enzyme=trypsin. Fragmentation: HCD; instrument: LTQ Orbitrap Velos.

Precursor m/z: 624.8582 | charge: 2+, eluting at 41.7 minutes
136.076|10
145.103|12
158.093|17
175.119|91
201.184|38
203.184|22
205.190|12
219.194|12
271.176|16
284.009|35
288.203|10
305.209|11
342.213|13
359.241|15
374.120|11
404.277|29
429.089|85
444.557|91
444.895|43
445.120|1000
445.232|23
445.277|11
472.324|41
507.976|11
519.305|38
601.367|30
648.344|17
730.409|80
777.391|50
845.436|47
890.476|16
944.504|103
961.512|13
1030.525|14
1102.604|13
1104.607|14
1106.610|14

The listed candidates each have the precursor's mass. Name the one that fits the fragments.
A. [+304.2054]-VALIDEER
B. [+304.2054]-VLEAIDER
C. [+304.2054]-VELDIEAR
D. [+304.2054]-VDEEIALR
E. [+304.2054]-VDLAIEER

D - [+304.2054]-VDEEIALR.

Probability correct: 0.99
Peak annotations:
- y1, 175.119
- y2, 288.203
- y3, 359.241
- y4, 472.324
- y5, 601.367
- y6, 730.409
- y7, 845.436
- b1, 404.277
- b2, 519.305
- b3, 648.344
- b4, 777.391
- b5, 890.476
- b6, 961.512
- y1-NH3, 158.093
- y2-NH3, 271.176
- y3-NH3, 342.213
- int DEE, 374.120
- whole tag, 305.209